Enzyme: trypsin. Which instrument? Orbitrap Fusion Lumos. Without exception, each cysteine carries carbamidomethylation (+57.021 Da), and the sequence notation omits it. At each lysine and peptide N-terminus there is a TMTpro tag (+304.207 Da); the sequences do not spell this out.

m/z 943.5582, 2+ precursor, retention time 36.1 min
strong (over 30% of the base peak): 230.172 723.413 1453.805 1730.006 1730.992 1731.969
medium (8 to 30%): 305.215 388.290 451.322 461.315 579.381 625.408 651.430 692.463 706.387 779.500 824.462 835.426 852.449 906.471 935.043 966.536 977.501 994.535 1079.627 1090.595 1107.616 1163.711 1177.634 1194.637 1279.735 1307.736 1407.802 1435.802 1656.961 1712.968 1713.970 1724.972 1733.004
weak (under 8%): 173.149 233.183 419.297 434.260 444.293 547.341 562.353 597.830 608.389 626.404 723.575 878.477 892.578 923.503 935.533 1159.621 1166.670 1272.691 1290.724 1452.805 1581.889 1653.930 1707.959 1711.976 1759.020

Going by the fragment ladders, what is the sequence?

The precursor at m/z 943.5582, charge 2+, has a neutral mass of 1885.102 Da.

Starting from water plus a proton (19.018), the y series reads from the C-terminus:
y1 451.322: +432.304 = K(+304.21)
y2 579.381: +128.059 = Q
y3 692.463: +113.082 = L/I
y4 779.500: +87.037 = S
y5 892.578: +113.078 = L/I
y 1163.711: +271.133 = a gap (could be D + R, in either order)
Remainder from the last y ion to MH+: 722.40 = unidentified residues

With a proton (1.007) as the starting point, the b ladder from the N-terminus reads:
b1 461.315: +460.308 = R with the terminal +304.21
b2 608.389: +147.074 = F
b3 723.413: +115.024 = D
b4 852.449: +129.036 = E
b5 923.503: +71.054 = A
b6 994.535: +71.032 = A
b7 1107.616: +113.081 = L/I
b8 1194.637: +87.021 = S
b9 1307.736: +113.099 = L/I
b10 1435.802: +128.066 = Q
Between the last b ion and the whole peptide (MH+ - H2O): 432.30 = K(+304.21)

The matched peptide is RFDEAALSIQK, calculated mass 1885.092 Da. The steps do not tell L from I, so the letters chosen there are not shown by the ladders.

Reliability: almost certain, 99%
Matched peaks: 305.215 cleaved tag; 451.322 y1; 461.315 b1; 562.353 y2-NH3; 579.381 y2; 597.830 b8++; 608.389 b2; 692.463 y3; 706.387 b3-NH3; 723.413 b3; 779.500 y4; 824.462 a4; 835.426 b4-NH3; 852.449 b4; 892.578 y5; 906.471 b5-NH3; 923.503 b5; 935.043 precursor-NH3++; 966.536 a6; 977.501 b6-NH3; 994.535 b6; 1079.627 a7; 1090.595 b7-NH3; 1107.616 b7; 1163.711 y8; 1177.634 b8-NH3; 1194.637 b8; 1279.735 a9; 1290.724 b9-NH3; 1307.736 b9; 1407.802 y10-H2O; 1435.802 b10